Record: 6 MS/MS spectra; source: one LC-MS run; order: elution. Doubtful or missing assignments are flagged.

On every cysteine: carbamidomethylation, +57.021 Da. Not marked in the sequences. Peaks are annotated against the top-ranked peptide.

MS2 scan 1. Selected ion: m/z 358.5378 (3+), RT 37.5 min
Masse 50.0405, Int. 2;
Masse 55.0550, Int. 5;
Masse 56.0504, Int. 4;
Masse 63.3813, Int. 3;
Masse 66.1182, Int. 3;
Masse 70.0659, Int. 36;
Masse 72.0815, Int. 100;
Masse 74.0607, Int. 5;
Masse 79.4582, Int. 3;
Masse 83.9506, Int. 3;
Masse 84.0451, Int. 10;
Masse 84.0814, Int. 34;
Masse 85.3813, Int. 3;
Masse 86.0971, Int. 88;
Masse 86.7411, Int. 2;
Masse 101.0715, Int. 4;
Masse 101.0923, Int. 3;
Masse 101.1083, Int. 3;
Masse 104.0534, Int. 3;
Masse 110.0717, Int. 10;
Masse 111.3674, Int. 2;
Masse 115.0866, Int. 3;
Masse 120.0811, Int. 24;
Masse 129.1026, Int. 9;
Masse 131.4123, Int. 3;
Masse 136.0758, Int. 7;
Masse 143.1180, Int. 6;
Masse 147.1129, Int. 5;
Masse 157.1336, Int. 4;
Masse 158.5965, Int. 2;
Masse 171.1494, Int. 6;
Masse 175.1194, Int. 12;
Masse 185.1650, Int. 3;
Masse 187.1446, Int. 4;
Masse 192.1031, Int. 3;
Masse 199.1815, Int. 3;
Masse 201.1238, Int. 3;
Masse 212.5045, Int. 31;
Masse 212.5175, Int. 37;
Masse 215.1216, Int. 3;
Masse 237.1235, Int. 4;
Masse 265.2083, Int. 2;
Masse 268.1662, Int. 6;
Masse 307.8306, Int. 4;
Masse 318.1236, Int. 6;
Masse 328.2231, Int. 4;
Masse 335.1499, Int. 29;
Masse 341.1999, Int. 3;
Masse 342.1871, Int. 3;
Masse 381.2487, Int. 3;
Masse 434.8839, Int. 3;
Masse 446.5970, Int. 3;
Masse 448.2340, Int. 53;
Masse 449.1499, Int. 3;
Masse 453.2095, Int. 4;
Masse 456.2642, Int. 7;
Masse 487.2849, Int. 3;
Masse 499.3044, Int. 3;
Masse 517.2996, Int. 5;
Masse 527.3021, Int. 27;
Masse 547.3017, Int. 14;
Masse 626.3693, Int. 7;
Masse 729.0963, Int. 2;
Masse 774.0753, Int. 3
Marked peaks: 175.1194 -> y1; 335.1499 -> y2; 448.2340 -> y3; 547.3017 -> y4; 456.2642 -> b4; 527.3021 -> b5; 626.3693 -> b6; 318.1236 -> y2-NH3; 341.1999 -> b3-H2O; 342.1871 -> b3-NH3; 101.1083 -> a1; 499.3044 -> a5; 268.1662 -> int(PAV); 381.2487 -> int(PAVI); 70.0659 -> imm. P; 72.0815 -> imm. V; 84.0814 -> imm. K-NH3; 86.0971 -> imm. L/I; 104.0534 -> imm. M
Suggested sequence: KVMPAVICR (very strong)
Matched intensity: 63%

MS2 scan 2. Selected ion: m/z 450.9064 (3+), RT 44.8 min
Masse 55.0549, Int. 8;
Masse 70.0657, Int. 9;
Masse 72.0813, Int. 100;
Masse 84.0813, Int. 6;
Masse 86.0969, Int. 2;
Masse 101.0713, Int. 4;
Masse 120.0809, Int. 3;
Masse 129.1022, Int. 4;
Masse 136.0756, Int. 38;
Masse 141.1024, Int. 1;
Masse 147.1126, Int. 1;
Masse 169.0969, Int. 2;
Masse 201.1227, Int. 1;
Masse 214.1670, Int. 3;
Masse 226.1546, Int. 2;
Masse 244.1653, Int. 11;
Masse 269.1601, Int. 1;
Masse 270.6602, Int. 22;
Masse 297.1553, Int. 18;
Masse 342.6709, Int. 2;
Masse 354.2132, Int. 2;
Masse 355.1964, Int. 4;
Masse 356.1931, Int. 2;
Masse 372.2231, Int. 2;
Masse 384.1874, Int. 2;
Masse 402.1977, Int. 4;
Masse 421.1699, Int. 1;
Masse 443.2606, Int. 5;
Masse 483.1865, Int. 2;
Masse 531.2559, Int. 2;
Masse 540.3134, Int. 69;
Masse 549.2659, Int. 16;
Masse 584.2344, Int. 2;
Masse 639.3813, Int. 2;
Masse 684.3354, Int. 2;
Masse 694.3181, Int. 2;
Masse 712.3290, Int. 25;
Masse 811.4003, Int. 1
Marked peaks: 147.1126 -> y1; 244.1653 -> y2; 372.2231 -> y3; 443.2606 -> y4; 540.3134 -> y5; 270.6602 -> y5 2+; 639.3813 -> y6; 402.1977 -> b4; 549.2659 -> b5; 712.3290 -> b6; 811.4003 -> b7; 129.1022 -> y1-H2O; 226.1546 -> y2-H2O; 354.2132 -> y3-H2O; 355.1964 -> y3-NH3; 269.1601 -> b3-H2O; 384.1874 -> b4-H2O; 531.2559 -> b5-H2O; 694.3181 -> b6-H2O; 684.3354 -> a6; 141.1024 -> int(PA-CO); 169.0969 -> int(PA); 297.1553 -> int(PAQ); 421.1699 -> int(TGDF); 483.1865 -> int(GDFY); 70.0657 -> imm. P; 72.0813 -> imm. V; 84.0813 -> imm. K-NH3; 101.0713 -> imm. Q; 120.0809 -> imm. F; 136.0756 -> imm. Y
Suggested sequence: KTGDFYVPAQPK (very strong)
Matched intensity: 95%

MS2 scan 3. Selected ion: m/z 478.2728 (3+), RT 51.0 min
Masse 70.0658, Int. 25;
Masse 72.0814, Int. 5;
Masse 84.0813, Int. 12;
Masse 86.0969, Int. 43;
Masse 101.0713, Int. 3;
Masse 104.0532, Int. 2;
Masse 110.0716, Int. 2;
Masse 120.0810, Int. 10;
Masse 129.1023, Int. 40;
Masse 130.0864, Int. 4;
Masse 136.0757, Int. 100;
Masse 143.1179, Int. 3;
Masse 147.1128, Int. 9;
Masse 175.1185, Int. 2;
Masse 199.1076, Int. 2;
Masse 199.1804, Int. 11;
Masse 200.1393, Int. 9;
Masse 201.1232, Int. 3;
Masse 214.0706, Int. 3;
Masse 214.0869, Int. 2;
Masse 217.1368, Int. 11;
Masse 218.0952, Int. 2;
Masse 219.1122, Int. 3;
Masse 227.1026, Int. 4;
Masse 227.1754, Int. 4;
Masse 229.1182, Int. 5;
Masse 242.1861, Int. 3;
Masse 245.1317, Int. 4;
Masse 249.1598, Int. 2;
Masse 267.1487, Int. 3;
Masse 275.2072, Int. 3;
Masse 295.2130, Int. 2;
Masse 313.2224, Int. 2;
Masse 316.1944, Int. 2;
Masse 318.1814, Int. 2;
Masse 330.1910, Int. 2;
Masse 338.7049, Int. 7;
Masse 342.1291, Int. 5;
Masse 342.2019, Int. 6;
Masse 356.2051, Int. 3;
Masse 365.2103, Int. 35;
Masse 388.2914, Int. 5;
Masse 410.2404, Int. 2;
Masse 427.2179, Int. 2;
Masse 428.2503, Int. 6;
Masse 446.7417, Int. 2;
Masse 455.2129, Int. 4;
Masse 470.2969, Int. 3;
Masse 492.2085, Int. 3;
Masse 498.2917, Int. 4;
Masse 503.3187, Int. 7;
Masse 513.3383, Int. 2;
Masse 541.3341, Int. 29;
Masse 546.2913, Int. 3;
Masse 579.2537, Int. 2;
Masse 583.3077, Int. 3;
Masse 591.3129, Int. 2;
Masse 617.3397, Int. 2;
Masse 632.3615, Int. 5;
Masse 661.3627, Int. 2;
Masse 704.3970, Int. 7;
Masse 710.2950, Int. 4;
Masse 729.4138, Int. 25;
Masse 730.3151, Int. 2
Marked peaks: 147.1128 -> y1; 275.2072 -> y2; 388.2914 -> y3; 503.3187 -> y4; 632.3615 -> y5; 729.4138 -> y6; 365.2103 -> y6 2+; 446.7417 -> y7 2+; 617.3397 -> y10 2+; 200.1393 -> b2; 313.2224 -> b3; 428.2503 -> b4; 541.3341 -> b5; 704.3970 -> b6; 129.1023 -> y1-H2O; 130.0864 -> y1-NH3; 356.2051 -> y6-H2O 2+; 295.2130 -> b3-H2O; 410.2404 -> b4-H2O; 513.3383 -> a5; 199.1076 -> int(PE-CO); 201.1232 -> int(LD-CO); 227.1026 -> int(PE); 229.1182 -> int(LD); 242.1861 -> int(KL); 342.1291 -> int(PED); 342.2019 -> int(LDL); 455.2129 -> int(PEDL); 470.2969 -> int(KLDL); 583.3077 -> int(PEDLK); 70.0658 -> imm. P; 84.0813 -> imm. K-NH3; 86.0969 -> imm. L/I; 136.0757 -> imm. Y
Suggested sequence: AKLDLYPEDLKK (very strong)
Matched intensity: 79%

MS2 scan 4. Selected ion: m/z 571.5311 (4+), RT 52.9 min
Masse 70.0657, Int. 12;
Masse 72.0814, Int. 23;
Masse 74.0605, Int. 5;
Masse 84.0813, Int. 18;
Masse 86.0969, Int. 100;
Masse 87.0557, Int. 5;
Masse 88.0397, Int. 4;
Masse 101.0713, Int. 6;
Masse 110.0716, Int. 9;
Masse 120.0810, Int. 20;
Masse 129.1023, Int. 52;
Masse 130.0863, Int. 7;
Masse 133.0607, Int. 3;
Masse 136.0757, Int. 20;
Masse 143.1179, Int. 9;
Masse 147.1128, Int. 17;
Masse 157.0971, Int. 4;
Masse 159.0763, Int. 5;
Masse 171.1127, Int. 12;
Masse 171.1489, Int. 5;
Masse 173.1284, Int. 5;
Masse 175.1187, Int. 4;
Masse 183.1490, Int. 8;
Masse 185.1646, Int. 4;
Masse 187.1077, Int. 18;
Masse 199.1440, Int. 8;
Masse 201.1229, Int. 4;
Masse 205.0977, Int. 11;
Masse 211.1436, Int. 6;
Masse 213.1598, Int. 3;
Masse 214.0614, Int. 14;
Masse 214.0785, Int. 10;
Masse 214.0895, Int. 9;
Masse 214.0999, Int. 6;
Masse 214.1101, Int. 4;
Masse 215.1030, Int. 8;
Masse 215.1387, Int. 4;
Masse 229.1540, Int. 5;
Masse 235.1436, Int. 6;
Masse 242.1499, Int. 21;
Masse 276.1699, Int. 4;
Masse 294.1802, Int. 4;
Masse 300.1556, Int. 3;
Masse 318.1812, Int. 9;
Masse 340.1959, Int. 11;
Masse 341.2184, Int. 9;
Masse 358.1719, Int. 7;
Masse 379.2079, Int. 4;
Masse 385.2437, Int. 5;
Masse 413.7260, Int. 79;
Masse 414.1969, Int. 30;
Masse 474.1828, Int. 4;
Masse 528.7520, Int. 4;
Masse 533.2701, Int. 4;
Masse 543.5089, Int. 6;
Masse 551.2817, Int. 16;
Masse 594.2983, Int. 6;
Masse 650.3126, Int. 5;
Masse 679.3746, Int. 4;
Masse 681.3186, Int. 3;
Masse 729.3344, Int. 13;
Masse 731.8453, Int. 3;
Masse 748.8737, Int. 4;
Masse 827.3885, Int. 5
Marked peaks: 147.1128 -> y1; 74.0605 -> y1 2+; 294.1802 -> y2; 551.2817 -> y4; 679.3746 -> y5; 340.1959 -> y5 2+; 413.7260 -> y6 2+; 528.7520 -> y8 2+; 650.3126 -> y10 2+; 731.8453 -> y11 2+; 681.3186 -> y16 3+; 171.1127 -> b2; 242.1499 -> b3; 379.2079 -> b4; 594.2983 -> b6; 729.3344 -> b13 2+; 129.1023 -> y1-H2O; 130.0863 -> y1-NH3; 276.1699 -> y2-H2O; 533.2701 -> y4-H2O; 143.1179 -> a2; 215.1387 -> int(TL); 474.1828 -> int(KDDD); 84.0813 -> imm. K-NH3; 86.0969 -> imm. L/I; 87.0557 -> imm. N; 88.0397 -> imm. D; 101.0713 -> imm. Q; 110.0716 -> imm. H; 120.0810 -> imm. F; 136.0757 -> imm. Y
Suggested sequence: LGAHNTLNYKDDDFKEQFK (very strong)
Matched intensity: 64%

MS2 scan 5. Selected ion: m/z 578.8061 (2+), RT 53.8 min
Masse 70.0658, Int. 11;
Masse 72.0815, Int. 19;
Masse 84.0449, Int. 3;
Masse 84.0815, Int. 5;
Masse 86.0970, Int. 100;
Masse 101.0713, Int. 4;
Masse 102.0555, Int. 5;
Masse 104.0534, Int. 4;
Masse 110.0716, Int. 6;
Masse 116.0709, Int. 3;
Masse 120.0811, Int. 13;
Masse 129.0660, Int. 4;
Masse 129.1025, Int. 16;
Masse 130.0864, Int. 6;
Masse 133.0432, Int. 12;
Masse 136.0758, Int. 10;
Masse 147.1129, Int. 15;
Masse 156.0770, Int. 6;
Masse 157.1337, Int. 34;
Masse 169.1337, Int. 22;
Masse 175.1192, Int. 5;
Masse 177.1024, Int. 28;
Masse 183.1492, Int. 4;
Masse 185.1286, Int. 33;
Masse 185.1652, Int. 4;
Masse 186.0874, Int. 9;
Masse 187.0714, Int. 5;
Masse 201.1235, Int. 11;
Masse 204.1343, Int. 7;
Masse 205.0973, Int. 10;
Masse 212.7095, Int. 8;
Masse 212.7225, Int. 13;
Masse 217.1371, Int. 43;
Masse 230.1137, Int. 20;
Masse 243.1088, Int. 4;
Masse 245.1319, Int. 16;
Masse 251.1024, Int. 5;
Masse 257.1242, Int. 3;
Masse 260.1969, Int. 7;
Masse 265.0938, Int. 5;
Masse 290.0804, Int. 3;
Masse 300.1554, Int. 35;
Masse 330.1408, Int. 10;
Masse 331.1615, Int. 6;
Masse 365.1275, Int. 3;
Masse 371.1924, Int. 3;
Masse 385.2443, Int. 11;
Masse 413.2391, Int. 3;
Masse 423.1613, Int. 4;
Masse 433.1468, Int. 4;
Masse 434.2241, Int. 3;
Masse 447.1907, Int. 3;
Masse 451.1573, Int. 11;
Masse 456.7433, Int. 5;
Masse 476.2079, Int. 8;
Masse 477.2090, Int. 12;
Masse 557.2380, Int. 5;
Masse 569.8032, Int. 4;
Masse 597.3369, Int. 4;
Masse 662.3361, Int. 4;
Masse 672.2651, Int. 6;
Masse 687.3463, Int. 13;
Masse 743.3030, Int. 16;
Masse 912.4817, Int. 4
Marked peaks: 147.1129 -> y1; 260.1969 -> y2; 597.3369 -> y5; 912.4817 -> y8; 456.7433 -> y8 2+; 245.1319 -> b2; 447.1907 -> b4; 129.1025 -> y1-H2O; 130.0864 -> y1-NH3; 217.1371 -> a2; 569.8032 -> prec-H2O 2+; 300.1554 -> int(DLA); 84.0449 -> imm. E-H2O; 84.0815 -> imm. K-NH3; 86.0970 -> imm. L/I; 102.0555 -> imm. E; 104.0534 -> imm. M; 110.0716 -> imm. H
Suggested sequence: LMSDLAEHIK (very strong)
Matched intensity: 39%

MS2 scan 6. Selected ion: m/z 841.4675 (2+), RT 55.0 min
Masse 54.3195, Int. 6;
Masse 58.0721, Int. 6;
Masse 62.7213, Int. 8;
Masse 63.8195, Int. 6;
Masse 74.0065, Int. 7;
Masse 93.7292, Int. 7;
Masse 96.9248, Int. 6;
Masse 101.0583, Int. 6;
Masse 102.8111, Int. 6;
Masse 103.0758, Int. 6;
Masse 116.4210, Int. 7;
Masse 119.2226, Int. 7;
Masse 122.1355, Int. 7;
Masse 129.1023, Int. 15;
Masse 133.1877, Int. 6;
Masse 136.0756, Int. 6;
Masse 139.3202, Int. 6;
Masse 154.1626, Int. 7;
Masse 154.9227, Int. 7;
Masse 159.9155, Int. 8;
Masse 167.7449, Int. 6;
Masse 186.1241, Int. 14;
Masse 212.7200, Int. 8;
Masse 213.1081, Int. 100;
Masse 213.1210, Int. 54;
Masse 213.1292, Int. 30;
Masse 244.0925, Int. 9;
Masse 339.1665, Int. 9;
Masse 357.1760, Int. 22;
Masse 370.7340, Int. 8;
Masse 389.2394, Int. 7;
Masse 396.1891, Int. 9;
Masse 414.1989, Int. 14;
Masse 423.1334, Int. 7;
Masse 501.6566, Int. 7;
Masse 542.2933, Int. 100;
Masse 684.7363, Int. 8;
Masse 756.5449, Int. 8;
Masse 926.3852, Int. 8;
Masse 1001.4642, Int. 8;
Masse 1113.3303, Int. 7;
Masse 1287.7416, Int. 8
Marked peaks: 357.1760 -> b4; 414.1989 -> b5; 542.2933 -> b6; 339.1665 -> b4-H2O; 396.1891 -> b5-H2O; 244.0925 -> int(GGE)
Suggested sequence: LGGEGKPPLGSITVNSR (weak)

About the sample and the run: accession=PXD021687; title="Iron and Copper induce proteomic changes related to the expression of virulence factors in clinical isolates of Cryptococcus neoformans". The sample analysed here came from Cryptococcus neoformans VNI. The study asks how combined iron and copper exposure changes the cytoplasmic proteome of two clinical isolates of Cryptococcus neoformans var. grubii VNI with high and low pathogenicity. Each isolate was grown in minimal medium with or without 50 µM iron plus 500 µM copper, in four biological replicates, and the conditions were compared by label-free quantitative proteomics. Sample details: strain: clinical isolate 2807 (VNI); material: cytoplasmic protein extract of yeast cells; medium: minimal medium. Enzymatic digestion was performed using trypsin. The instrument in this experiment was Q Exactive HF.